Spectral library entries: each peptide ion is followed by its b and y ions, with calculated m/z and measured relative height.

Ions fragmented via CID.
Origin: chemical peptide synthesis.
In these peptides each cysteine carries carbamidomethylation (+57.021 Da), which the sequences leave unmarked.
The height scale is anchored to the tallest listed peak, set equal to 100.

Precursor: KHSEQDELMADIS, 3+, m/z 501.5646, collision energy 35
177.100 1 b3^2
219.134 1 y2
266.161 1 b2
305.651 1 b5^2
334.161 1 y3
353.193 1 b3
363.164 1 b6^2
405.198 1 y4
427.686 1 b7^2
482.236 23 b4
484.228 6 b8^2
536.238 1 y5
549.748 4 b9^2
585.266 3 b10^2
610.294 1 b5
642.780 23 b11^2
649.323 1 y6
687.796 4 y12^2
699.322 100 b12^2
725.321 1 b6
778.365 1 y7
854.364 1 b7
893.392 1 y8
967.448 1 b8
1021.451 1 y9
1098.488 1 b9
1284.552 1 b11

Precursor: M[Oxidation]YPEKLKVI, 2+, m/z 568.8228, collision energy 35
231.170 12 y2
311.106 29 b2
359.265 4 y3
365.247 1 y6^2
408.159 1 b3
413.773 12 y7^2
453.741 13 b7^2
472.349 3 y4
503.276 100 b8^2
537.201 42 b4
600.444 4 y5
665.296 2 b5
729.487 1 y6
778.380 8 b6
826.540 71 y7
906.475 28 b7
989.603 1 y8
1005.544 1 b8

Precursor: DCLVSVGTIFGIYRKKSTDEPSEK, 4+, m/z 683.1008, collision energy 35
230.624 1 y4^2
276.065 6 b2
276.155 6 y2
295.145 1 y5^2
340.833 1 y9^3
363.187 1 y3
383.531 1 y10^3
389.149 6 b3
403.182 1 y7^2
435.565 1 y11^3
460.240 2 y4
488.217 3 b4
489.919 1 y12^3
510.746 1 y9^2
527.614 1 y13^3
546.621 1 y14^3
570.640 1 b15^3
575.249 1 b5
589.283 2 y5
595.644 1 y15^3
633.339 1 y16^3
642.349 1 b17^3
667.021 2 y17^3
674.318 3 b6
676.031 1 b18^3
704.310 1 y6
714.373 1 b19^3
719.051 7 y19^3
731.339 1 b7
734.376 1 y12^2
757.388 1 b20^3
789.739 1 b21^3
790.918 1 y13^2
791.408 1 b14^2
805.357 1 y7
819.428 100 y14^2
861.763 1 b23^3
892.389 2 y8
892.963 4 y15^2
919.503 1 b16^2
945.471 1 b9
949.505 1 y16^2
1000.028 1 y17^2
1013.543 1 b18^2
1020.484 1 y9
1028.539 1 y18^2
1071.057 1 b19^2
1078.073 1 y19^2
1092.539 1 b10
1121.589 1 y20^2
1135.578 1 b20^2
1148.579 1 y10
1149.561 1 b11
1184.104 1 b21^2
1262.645 1 b12
1307.681 1 y23^2
1467.744 1 y12

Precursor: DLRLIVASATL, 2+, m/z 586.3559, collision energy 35
229.118 7 b2
233.150 7 y2
304.187 2 y3
306.197 1 b5^2
385.219 3 b3
391.219 4 y4
391.250 4 b7^2
434.766 2 b8^2
462.256 11 y5
470.285 9 b9^2
472.300 5 y9^2
498.303 12 b4
520.809 100 b10^2
561.324 8 y6
611.388 8 b5
674.408 1 y7
710.456 12 b6
781.493 14 b7
787.492 2 y8
868.525 7 b8
939.562 16 b9
943.594 2 y9
1040.610 8 b10
1056.678 1 y10

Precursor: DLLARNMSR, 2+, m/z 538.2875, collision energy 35
175.119 2 y1
229.118 4 b2
254.121 1 y4^2
262.151 1 y2
285.174 1 b5^2
332.171 1 y5^2
342.195 2 b6^2
342.202 2 b3
367.690 1 y6^2
393.191 1 y3
407.716 1 b7^2
413.239 1 b4
424.232 3 y7^2
451.232 1 b8^2
480.774 100 y8^2
507.234 6 y4
569.341 1 b5
663.336 1 y5
683.383 1 b6
734.373 1 y6
814.424 2 b7
847.457 1 y7
901.456 6 b8

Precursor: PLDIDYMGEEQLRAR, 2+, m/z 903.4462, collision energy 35
326.171 5 b3
402.257 1 y3
439.255 2 b4
451.246 1 y7^2
479.757 2 y8^2
515.341 4 y4
545.277 2 y9^2
554.282 8 b5
626.809 100 y10^2
643.400 7 y5
684.322 4 y11^2
717.345 5 b6
740.864 80 y12^2
772.442 14 y6
780.872 2 b13^2
798.378 9 y13^2
816.390 3 b14^2
848.386 3 b7
854.920 3 y14^2
901.485 1 y7
905.407 1 b8
958.506 4 y8
1034.450 2 b9
1089.547 4 y9
1163.493 2 b10
1252.610 12 y10
1291.551 1 b11
1367.637 2 y11
1404.635 1 b12
1480.721 1 y12
1560.736 2 b13
1595.748 1 y13
1631.773 5 b14
1708.832 1 y14